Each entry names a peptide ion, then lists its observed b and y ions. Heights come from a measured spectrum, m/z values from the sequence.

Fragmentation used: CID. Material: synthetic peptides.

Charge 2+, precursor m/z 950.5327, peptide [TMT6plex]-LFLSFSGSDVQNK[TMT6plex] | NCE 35
343.254 -> I=340 <b1>
376.276 -> I=180 <y1>
490.323 -> I=920 <b2>
603.407 -> I=590 <b3>
605.817 -> I=20 <y9^2+>
618.377 -> I=290 <y3>
690.439 -> I=450 <b4>
717.446 -> I=1000 <y4>
832.473 -> I=160 <y5>
837.507 -> I=290 <b5>
919.505 -> I=180 <y6>
924.539 -> I=310 <b6>
976.526 -> I=410 <y7>
981.561 -> I=100 <b7>
1063.558 -> I=630 <y8>
1068.593 -> I=100 <b8>
1183.620 -> I=800 <b9>
1210.627 -> I=420 <y9>
1282.688 -> I=190 <b10>
1297.659 -> I=710 <y10>
1410.747 -> I=470 <y11>
1524.790 -> I=100 <b12>
1557.811 -> I=380 <y12>

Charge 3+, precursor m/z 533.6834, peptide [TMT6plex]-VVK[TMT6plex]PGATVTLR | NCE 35
175.119 -> I=260 <y1>
288.203 -> I=40 <y2>
329.239 -> I=310 <b1>
330.706 -> I=40 <y6^2+>
359.216 -> I=20 <y7^2+>
389.251 -> I=50 <y3>
393.286 -> I=1000 <b3^2+>
407.743 -> I=30 <y8^2+>
428.307 -> I=200 <b2>
441.812 -> I=30 <b4^2+>
470.323 -> I=110 <b5^2+>
488.319 -> I=50 <y4>
505.842 -> I=330 <b6^2+>
556.366 -> I=410 <b7^2+>
586.372 -> I=410 <y9^2+>
589.367 -> I=90 <y5>
605.900 -> I=730 <b8^2+>
635.906 -> I=940 <y10^2+>
656.424 -> I=910 <b9^2+>
660.404 -> I=50 <y6>
712.966 -> I=550 <b10^2+>
717.425 -> I=60 <y7>
785.565 -> I=50 <b3>
814.478 -> I=690 <y8>
882.618 -> I=10 <b4>
1270.804 -> I=10 <y10>

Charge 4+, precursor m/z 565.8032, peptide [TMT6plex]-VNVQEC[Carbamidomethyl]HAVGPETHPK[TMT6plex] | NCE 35
237.168 -> I=30 <y2^2+>
305.697 -> I=30 <y3^2+>
329.239 -> I=20 <b1>
356.221 -> I=160 <y4^2+>
376.276 -> I=70 <y1>
434.577 -> I=70 <y10^3+>
443.282 -> I=40 <b2>
469.269 -> I=70 <y6^2+>
473.328 -> I=1000 <y2>
487.921 -> I=170 <y11^3+>
497.780 -> I=160 <y7^2+>
530.935 -> I=30 <y12^3+>
542.350 -> I=110 <b3>
547.314 -> I=350 <y8^2+>
548.774 -> I=200 <b7^2+>
573.621 -> I=30 <y13^3+>
582.832 -> I=200 <y9^2+>
584.293 -> I=180 <b8^2+>
596.628 -> I=70 <b14^3+>
610.387 -> I=40 <y3>
633.827 -> I=300 <b9^2+>
644.658 -> I=20 <y15^3+>
651.362 -> I=120 <y10^2+>
662.337 -> I=160 <b10^2+>
670.409 -> I=60 <b4>
710.864 -> I=20 <b11^2+>
711.435 -> I=20 <y4>
731.377 -> I=30 <y11^2+>
775.385 -> I=460 <b12^2+>
795.898 -> I=20 <y12^2+>
799.451 -> I=100 <b5>
825.909 -> I=260 <b13^2+>
894.438 -> I=30 <b14^2+>
959.482 -> I=60 <b6>
1167.578 -> I=10 <b8>
1266.646 -> I=10 <b9>

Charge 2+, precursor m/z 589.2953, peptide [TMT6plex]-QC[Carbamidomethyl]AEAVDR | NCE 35
175.119 -> I=180 <y1>
290.146 -> I=20 <y2>
330.669 -> I=80 <y6^2+>
358.229 -> I=140 <b1>
389.214 -> I=20 <y3>
460.251 -> I=510 <y4>
518.259 -> I=150 <b2>
660.331 -> I=90 <y6>
718.339 -> I=660 <b4>
789.376 -> I=360 <b5>
820.362 -> I=260 <y7>
888.445 -> I=270 <b6>
1003.472 -> I=1000 <b7>

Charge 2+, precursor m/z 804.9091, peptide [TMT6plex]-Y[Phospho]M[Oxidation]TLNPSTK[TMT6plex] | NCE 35
376.276 -> I=170 <y1>
444.771 -> I=100 <y6^2+>
473.200 -> I=90 <b1>
477.323 -> I=110 <y2>
564.355 -> I=40 <y3>
620.235 -> I=30 <b2>
661.408 -> I=1000 <y4>
721.283 -> I=20 <b3>
775.451 -> I=390 <y5>
834.367 -> I=110 <b4>
888.535 -> I=90 <y6>
948.410 -> I=610 <b5>
989.583 -> I=50 <y7>
1045.463 -> I=20 <b6>
1132.495 -> I=10 <b7>
1136.618 -> I=40 <y8>

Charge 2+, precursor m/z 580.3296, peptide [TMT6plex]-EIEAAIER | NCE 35
175.119 -> I=230 <y1>
304.162 -> I=30 <y2>
359.213 -> I=380 <b1>
417.246 -> I=40 <y3>
472.297 -> I=220 <b2>
488.283 -> I=70 <y4>
559.320 -> I=770 <y5>
601.339 -> I=660 <b3>
672.377 -> I=380 <b4>
688.362 -> I=220 <y6>
743.414 -> I=1000 <b5>
801.446 -> I=480 <y7>
856.498 -> I=610 <b6>
985.540 -> I=810 <b7>

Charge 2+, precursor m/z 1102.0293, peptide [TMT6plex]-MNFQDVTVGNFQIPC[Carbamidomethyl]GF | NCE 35
383.138 -> I=30 <y3>
480.191 -> I=820 <y4>
593.275 -> I=100 <y5>
721.334 -> I=50 <y6>
750.381 -> I=40 <b4>
865.408 -> I=40 <b5>
868.402 -> I=70 <y7>
964.476 -> I=310 <b6>
982.445 -> I=30 <y8>
1039.467 -> I=500 <y9>
1065.524 -> I=130 <b7>
1138.535 -> I=90 <y10>
1164.592 -> I=540 <b8>
1221.614 -> I=20 <b9>
1239.583 -> I=210 <y11>
1335.656 -> I=90 <b10>
1453.678 -> I=20 <y13>
1482.725 -> I=50 <b11>
1610.783 -> I=70 <b12>
1723.868 -> I=1000 <b13>
1728.805 -> I=10 <y15>

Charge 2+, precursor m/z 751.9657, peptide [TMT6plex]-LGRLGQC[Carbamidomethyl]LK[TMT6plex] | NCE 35
343.254 -> I=167 <b1>
376.276 -> I=1000 <y1>
400.276 -> I=83 <b2>
417.739 -> I=56 <y5^2+>
474.281 -> I=56 <y6^2+>
489.360 -> I=278 <y2>
507.789 -> I=139 <b7^2+>
552.331 -> I=306 <y7^2+>
556.377 -> I=444 <b3>
564.331 -> I=139 <b8^2+>
580.842 -> I=306 <y8^2+>
649.390 -> I=361 <y3>
669.461 -> I=111 <b4>
726.482 -> I=139 <b5>
777.449 -> I=56 <y4>
834.471 -> I=472 <y5>
854.541 -> I=194 <b6>
947.555 -> I=722 <y6>
1014.572 -> I=56 <b7>
1103.656 -> I=83 <y7>
1127.656 -> I=556 <b8>
1160.677 -> I=528 <y8>

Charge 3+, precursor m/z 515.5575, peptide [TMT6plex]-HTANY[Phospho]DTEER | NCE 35
175.119 -> I=110 <y1>
184.118 -> I=20 <b1^2+>
234.642 -> I=80 <b2^2+>
267.630 -> I=10 <y4^2+>
270.161 -> I=80 <b3^2+>
304.162 -> I=380 <y2>
327.182 -> I=200 <b4^2+>
367.229 -> I=200 <b1>
433.204 -> I=110 <y3>
446.658 -> I=10 <y6^2+>
448.697 -> I=500 <b5^2+>
468.277 -> I=130 <b2>
503.679 -> I=1000 <y7^2+>
506.210 -> I=620 <b6^2+>
534.252 -> I=280 <y4>
539.314 -> I=460 <b3>
556.734 -> I=30 <b7^2+>
589.722 -> I=130 <y9^2+>
621.255 -> I=190 <b8^2+>
649.279 -> I=330 <y5>
653.357 -> I=70 <b4>
685.777 -> I=70 <b9^2+>
892.308 -> I=170 <y6>
896.386 -> I=20 <b5>
1006.351 -> I=170 <y7>
1011.413 -> I=10 <b6>

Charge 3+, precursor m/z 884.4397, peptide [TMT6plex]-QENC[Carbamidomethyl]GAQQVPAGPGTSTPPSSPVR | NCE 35
358.229 -> I=18 <b1>
370.208 -> I=35 <y7^2+>
371.240 -> I=53 <y3>
458.272 -> I=53 <y4>
487.271 -> I=35 <b2>
543.283 -> I=35 <y11^2+>
545.304 -> I=35 <y5>
591.809 -> I=123 <y12^2+>
601.314 -> I=53 <b3>
620.320 -> I=105 <y13^2+>
642.357 -> I=35 <y6>
704.365 -> I=1000 <y15^2+>
739.410 -> I=456 <y7>
753.899 -> I=70 <y16^2+>
761.345 -> I=70 <b4>
817.928 -> I=53 <y17^2+>
818.366 -> I=140 <b5>
840.457 -> I=193 <y8>
889.404 -> I=123 <b6>
917.476 -> I=18 <y19^2+>
927.489 -> I=88 <y9>
945.987 -> I=35 <y20^2+>
1017.462 -> I=88 <b7>
1028.537 -> I=35 <y10>
1145.521 -> I=88 <b8>
1147.545 -> I=35 <y23^2+>
1182.611 -> I=105 <y12>
1239.633 -> I=88 <y13>
1244.589 -> I=737 <b9>
1310.670 -> I=70 <y14>
1407.723 -> I=439 <y15>
1412.679 -> I=53 <b11>
1469.700 -> I=53 <b12>
1912.902 -> I=18 <b17>

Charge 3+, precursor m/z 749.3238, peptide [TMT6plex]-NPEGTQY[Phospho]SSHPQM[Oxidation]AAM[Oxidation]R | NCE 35
344.213 -> I=20 <b1>
570.308 -> I=20 <b3>
695.768 -> I=100 <y11^2+>
705.798 -> I=50 <b10^2+>
728.378 -> I=1000 <b5>
818.354 -> I=10 <b12^2+>
836.375 -> I=90 <y7>
838.831 -> I=10 <y14^2+>
951.879 -> I=30 <y16^2+>

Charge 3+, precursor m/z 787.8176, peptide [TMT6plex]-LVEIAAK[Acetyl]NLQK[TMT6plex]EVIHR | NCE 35
312.178 -> I=90 <y2>
343.254 -> I=270 <b1>
425.262 -> I=120 <y3>
442.323 -> I=190 <b2>
498.818 -> I=100 <b7^2+>
505.819 -> I=160 <y6^2+>
524.330 -> I=210 <y4>
555.840 -> I=30 <b8^2+>
569.848 -> I=60 <y7^2+>
571.365 -> I=440 <b3>
612.382 -> I=130 <b9^2+>
626.390 -> I=180 <y8^2+>
653.373 -> I=160 <y5>
676.411 -> I=140 <b10^2+>
683.412 -> I=200 <y9^2+>
684.449 -> I=300 <b4>
755.486 -> I=1000 <b5>
768.465 -> I=510 <y10^2+>
803.983 -> I=80 <y11^2+>
826.524 -> I=250 <b6>
839.502 -> I=300 <y12^2+>
855.040 -> I=170 <b11^2+>
896.044 -> I=240 <y13^2+>
919.561 -> I=700 <b12^2+>
960.565 -> I=590 <y14^2+>
969.095 -> I=840 <b13^2+>
996.629 -> I=150 <b7>
1010.099 -> I=560 <y15^2+>
1010.631 -> I=600 <y6>
1025.637 -> I=810 <b14^2+>
1094.167 -> I=630 <b15^2+>
1110.672 -> I=110 <b8>
1138.689 -> I=100 <y7>
1223.756 -> I=60 <b9>
1251.773 -> I=50 <y8>
1351.815 -> I=70 <b10>
1365.816 -> I=70 <y9>
1535.922 -> I=20 <y10>
1606.959 -> I=20 <y11>
1677.996 -> I=20 <y12>

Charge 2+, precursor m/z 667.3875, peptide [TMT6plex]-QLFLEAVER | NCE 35
304.162 -> I=20 <y2>
358.229 -> I=480 <b1>
403.230 -> I=50 <y3>
471.313 -> I=310 <b2>
474.267 -> I=800 <y4>
603.310 -> I=140 <y5>
618.381 -> I=290 <b3>
716.394 -> I=140 <y6>
731.465 -> I=320 <b4>
860.508 -> I=1000 <b5>
863.462 -> I=330 <y7>
931.545 -> I=350 <b6>
976.546 -> I=520 <y8>
1030.613 -> I=290 <b7>
1159.656 -> I=420 <b8>

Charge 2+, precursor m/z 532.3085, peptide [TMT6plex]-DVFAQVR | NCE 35
175.119 -> I=250 <y1>
274.187 -> I=40 <y2>
345.197 -> I=540 <b1>
402.246 -> I=40 <y3>
444.266 -> I=220 <b2>
473.283 -> I=100 <y4>
591.334 -> I=520 <b3>
620.352 -> I=280 <y5>
662.371 -> I=450 <b4>
719.420 -> I=770 <y6>
790.430 -> I=1000 <b5>
889.498 -> I=420 <b6>